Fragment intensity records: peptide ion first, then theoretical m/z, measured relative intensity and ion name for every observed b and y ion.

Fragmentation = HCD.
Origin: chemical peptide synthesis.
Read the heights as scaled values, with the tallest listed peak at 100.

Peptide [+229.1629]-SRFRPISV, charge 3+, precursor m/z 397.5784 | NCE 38
118.086 64 y1
205.118 64 y2
237.155 64 b2++
310.690 20 b3++
317.202 12 b1
388.740 16 b4++
415.255 16 y4
437.266 100 b5++
437.767 44 y7++
473.303 12 b2
493.809 12 b6++
571.356 4 y5
620.372 16 b3
718.425 16 y6

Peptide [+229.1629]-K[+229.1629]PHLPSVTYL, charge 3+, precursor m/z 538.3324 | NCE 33
132.102 25 y1
295.165 39 y2
396.213 2 y3
411.274 25 b3++
467.816 100 b4++
516.342 7 b5++
559.858 39 b6++
587.428 10 b1
609.392 69 b7++
659.916 77 b8++
741.448 13 b9++
821.540 5 b3
934.624 10 b4

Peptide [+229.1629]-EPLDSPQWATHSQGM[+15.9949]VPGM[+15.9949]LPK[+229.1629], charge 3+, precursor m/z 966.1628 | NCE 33
359.213 60 b1
376.276 20 y1
444.265 7 y6++
473.328 100 y2
493.799 2 y7++
569.350 5 b3
586.413 16 y3
684.377 63 b4
746.375 11 b11++
771.409 29 b5
771.902 8 y12++
789.891 25 b12++
853.920 20 b13++
868.461 3 b6
882.431 29 b14++
887.522 81 y6
950.984 4 y15++
955.949 42 b15++
986.591 9 y7
996.520 30 b7
1005.483 22 b16++
1082.520 3 b18++
1107.056 4 y18++
1164.569 2 y19++
1182.599 10 b8
1190.647 6 y9
1253.636 11 b9
1269.638 3 y21++
1354.684 12 b10
1405.738 4 y11
1491.743 3 b11

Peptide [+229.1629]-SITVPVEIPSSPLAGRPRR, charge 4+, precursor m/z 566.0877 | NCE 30
175.119 11 y1
398.567 14 y11+++
430.286 2 b2
436.262 2 y12+++
461.788 2 y8++
505.304 4 y9++
531.334 13 b3
544.650 6 y15+++
548.820 8 y10++
597.347 100 y11++
630.402 49 b4
653.889 14 y12++
718.410 23 y13++
767.944 6 y14++
816.471 8 y15++
826.524 6 b6
955.566 22 b7
1068.650 3 b8

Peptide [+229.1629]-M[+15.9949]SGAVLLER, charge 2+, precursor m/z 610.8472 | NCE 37
175.119 100 y1
304.162 7 y2
377.206 6 b1
417.246 6 y3
521.259 2 b3
530.330 5 y4
592.296 13 b4
629.398 5 y5
691.365 18 b5
700.435 5 y6
757.457 42 y7
804.449 14 b6
844.489 41 y8
917.533 2 b7
1046.575 3 b8

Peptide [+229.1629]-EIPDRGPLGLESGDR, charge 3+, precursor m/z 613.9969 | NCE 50
175.119 75 y1
290.146 3 y2
347.167 5 y3
359.213 100 b1
420.742 3 b5++
434.199 24 y4
449.253 3 b6++
472.297 55 b2
554.322 1 b8++
563.242 7 y5
569.350 3 b3
578.807 2 y11++
582.832 7 b9++
639.374 1 b10++
676.326 8 y6
684.377 16 b4
733.348 17 y7
846.432 7 y8
943.484 5 y9
1000.506 9 y10

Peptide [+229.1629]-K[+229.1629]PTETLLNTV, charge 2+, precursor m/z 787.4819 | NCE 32
219.134 13 y2
333.177 4 y3
508.313 46 b5++
564.855 100 b6++
587.428 29 b1
621.397 96 b7++
678.419 91 b8++
728.942 29 b9++
785.529 1 b3
914.571 5 b4
1015.619 9 b5
1128.703 16 b6
1241.787 12 b7
1355.830 3 b8

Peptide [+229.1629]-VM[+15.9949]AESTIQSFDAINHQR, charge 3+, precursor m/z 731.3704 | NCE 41
175.119 100 y1
277.643 8 y4++
303.178 29 y2
329.239 56 b1
440.236 27 y3
476.274 54 b2
547.311 57 b3
554.279 41 y4
667.363 23 y5
676.354 71 b4
738.401 87 y6
763.386 45 b5
853.427 33 y7
864.433 59 b6
977.518 11 b7
1000.496 23 y8
1087.528 40 y9
1215.587 19 y10

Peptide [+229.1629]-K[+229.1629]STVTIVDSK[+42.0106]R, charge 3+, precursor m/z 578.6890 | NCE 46
175.119 70 y1
294.218 9 b1++
337.734 16 b2++
345.224 9 y2
388.258 50 b3++
432.257 100 y3
437.792 33 b4++
488.316 56 b5++
544.858 13 b6++
547.283 14 y4
587.428 6 b1
594.392 3 b7++
646.352 13 y5
651.905 10 b8++
674.460 3 b2
759.436 6 y6
775.508 5 b3
780.474 1 b10++
860.484 10 y7
874.576 4 b4
959.552 4 y8
975.624 5 b5
1060.600 2 y9
1147.632 6 y10

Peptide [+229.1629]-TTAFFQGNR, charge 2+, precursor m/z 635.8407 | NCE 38
175.119 65 y1
289.162 5 y2
331.218 38 b1
346.183 15 y3
432.266 24 b2
474.242 11 y4
503.303 65 b3
621.310 15 y5
650.371 100 b4
768.379 12 y6
797.440 33 b5
839.416 17 y7
925.498 13 b6
940.464 25 y8
982.520 7 b7
1096.562 10 b8

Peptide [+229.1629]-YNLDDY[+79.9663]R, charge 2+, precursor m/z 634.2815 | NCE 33
175.119 8 y1
393.234 8 b1
418.149 100 y2
507.276 7 b2
533.176 17 y3
620.361 5 b3
648.203 3 y4
735.387 16 b4
761.287 2 y5
850.414 49 b5
875.329 4 y6
1093.444 3 b6

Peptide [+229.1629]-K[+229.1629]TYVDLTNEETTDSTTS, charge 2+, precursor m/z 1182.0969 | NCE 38
207.098 10 y2
587.428 45 b1
688.476 12 b2
697.408 75 b8++
761.930 93 b9++
826.451 70 b10++
851.539 33 b3
876.975 15 b11++
927.498 5 b12++
950.608 35 b4
985.012 20 b13++
1065.635 100 b5
1178.719 25 b6
1279.766 18 b7
1393.809 15 b8
1522.852 10 b9
1651.894 5 b10

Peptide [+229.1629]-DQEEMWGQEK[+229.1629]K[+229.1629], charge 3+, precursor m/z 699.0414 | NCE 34
345.197 100 b1
367.270 83 y2++
376.276 60 y1
431.792 25 y3++
473.256 25 b2
495.821 22 y4++
524.332 56 y5++
602.298 36 b3
617.371 44 y6++
682.892 51 y7++
731.341 49 b4
733.534 13 y2
747.413 27 y8++
811.934 11 y9++
860.424 15 b10++
862.381 33 b5
862.576 7 y3
875.964 29 y10++
1047.656 15 y5
1048.461 10 b6
1105.482 6 b7
1362.583 4 b9

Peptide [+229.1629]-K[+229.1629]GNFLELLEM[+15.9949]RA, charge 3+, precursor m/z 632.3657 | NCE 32
246.156 5 y2
294.218 7 b1++
322.728 2 b2++
379.750 21 b3++
393.191 33 y3
453.284 38 b4++
509.826 43 b5++
522.234 5 y4
574.347 100 b6++
630.889 96 b7++
635.318 9 y5
687.431 52 b8++
748.402 10 y6
751.953 90 b9++
825.470 4 b10++
877.445 9 y7
990.529 4 y8
1137.597 2 y9